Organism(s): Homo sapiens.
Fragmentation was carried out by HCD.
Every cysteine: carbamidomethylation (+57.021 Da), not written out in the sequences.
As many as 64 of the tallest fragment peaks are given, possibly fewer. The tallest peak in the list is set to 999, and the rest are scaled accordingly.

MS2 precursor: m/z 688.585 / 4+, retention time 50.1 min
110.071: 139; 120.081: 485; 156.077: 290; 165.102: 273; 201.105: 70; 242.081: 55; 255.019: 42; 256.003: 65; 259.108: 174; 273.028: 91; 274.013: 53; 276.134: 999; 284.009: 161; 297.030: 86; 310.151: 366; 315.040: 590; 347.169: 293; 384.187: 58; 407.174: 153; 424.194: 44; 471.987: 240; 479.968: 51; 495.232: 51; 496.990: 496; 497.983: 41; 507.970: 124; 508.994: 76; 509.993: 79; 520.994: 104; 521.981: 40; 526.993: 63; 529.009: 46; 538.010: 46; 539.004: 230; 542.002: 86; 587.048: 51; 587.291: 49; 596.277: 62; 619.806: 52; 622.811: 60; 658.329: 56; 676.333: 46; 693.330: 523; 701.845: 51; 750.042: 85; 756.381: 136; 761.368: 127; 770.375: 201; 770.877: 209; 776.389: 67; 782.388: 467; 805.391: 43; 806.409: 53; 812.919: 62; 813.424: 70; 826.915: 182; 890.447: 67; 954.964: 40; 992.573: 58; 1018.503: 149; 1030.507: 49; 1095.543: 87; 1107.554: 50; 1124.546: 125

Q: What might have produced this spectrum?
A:
- FQMPPLEEGLEELHASHIPTANPGH (confident, 99%)

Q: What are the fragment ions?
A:
276.134 → b2
693.330 → y7
120.081 → F immonium
782.388 → y22+++
310.151 → y3
347.169 → y7++
156.077 → y1
259.108 → b2-NH3
407.174 → b3
110.071 → H immonium
1124.546 → y21++
750.042 → y21+++
890.447 → y17++
596.277 → y6
384.187 → int. PTAN
806.409 → y8
619.806 → y12++
495.232 → y5
1030.507 → y10
424.194 → y4
805.391 → y15++
954.964 → y18++

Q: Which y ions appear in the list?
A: y1, y3, y4, y5, y6, y7, y8, y10, y12, y15, y17, y18, y21 and y22.

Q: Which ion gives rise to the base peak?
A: The signal at m/z 276.134 corresponds to b2, namely the first 2 residues (FQ), charge 1+.

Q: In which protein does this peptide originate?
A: T-cell differentiation antigen CD6 (CD6, P30203), residues 520 to 544.